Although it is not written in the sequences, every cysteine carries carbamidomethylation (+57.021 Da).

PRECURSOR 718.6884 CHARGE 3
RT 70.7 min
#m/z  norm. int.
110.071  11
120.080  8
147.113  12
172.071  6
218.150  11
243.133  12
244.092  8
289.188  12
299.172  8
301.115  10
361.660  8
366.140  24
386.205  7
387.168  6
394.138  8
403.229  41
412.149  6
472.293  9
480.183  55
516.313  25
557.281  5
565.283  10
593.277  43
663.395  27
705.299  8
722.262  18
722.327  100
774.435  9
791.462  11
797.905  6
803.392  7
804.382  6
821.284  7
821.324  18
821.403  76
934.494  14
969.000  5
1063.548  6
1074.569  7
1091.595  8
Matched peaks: 147.113 (y1), 218.150 (y2), 289.188 (y3), 403.229 (y4), 516.313 (y5), 366.140 (b3), 480.183 (b4), 361.660 (b6^2), 386.205 (y4-NH3), 172.071 (int GN), 243.133 (int IE), 244.092 (int NE), 299.172 (int INA), 301.115 (int EGN), 110.071 (H immonium), 120.080 (F immonium)
Call: [Acetyl]-GEHNIEVLEGNEQFINAAK [near certain]
Molecular formula: C93H144N26O33 | Stretches of unproven order: G1-H3, I5-E6, V7-F14

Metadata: This sample is of Homo sapiens origin. Conditions of this sample: clinical group: histologically normal; time: adult; material: pancreas; extract: SDS-PAGE gel protein fractionation; method: gel fractionation, LTQ Orbitrap Elite; fraction: 19. Dissociation method: HCD.